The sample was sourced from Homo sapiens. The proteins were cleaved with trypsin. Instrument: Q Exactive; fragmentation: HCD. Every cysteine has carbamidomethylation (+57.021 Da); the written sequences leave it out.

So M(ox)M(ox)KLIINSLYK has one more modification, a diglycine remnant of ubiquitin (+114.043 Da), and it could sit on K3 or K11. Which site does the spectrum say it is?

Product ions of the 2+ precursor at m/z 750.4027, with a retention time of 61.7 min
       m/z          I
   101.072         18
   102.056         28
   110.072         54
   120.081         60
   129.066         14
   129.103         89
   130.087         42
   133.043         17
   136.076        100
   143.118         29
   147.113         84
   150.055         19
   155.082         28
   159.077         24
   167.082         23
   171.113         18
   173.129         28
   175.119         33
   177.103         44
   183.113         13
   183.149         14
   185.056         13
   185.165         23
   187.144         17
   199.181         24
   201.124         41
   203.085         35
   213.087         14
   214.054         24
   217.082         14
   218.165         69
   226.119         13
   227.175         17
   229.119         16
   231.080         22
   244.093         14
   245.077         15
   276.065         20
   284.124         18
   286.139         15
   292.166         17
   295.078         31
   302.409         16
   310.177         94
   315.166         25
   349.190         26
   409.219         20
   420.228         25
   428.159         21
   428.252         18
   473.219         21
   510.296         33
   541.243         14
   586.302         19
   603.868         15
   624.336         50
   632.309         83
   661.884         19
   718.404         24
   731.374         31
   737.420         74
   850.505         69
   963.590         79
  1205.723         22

The evidence from y1 at 147.113, y2 at 310.177 and y8 at 963.590 fits K3 and not K11. Result: site K3, M(ox)M(ox)K(gg)LIINSLYK.

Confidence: very strong
Interpreted peaks:
y1 147.11
y2 310.18
y4 510.30
y5 624.34
y6 737.42
y7 850.51
y8 963.59
y9 1205.72
b2 295.08
y1-18 129.10
y1-17 130.09
y2-18 292.17
b2-64 231.08
b3-64 473.22
b4-64 586.30
parent-64^2+ 718.40
internal INS 315.17
internal IINS 428.25
immonium Y 136.08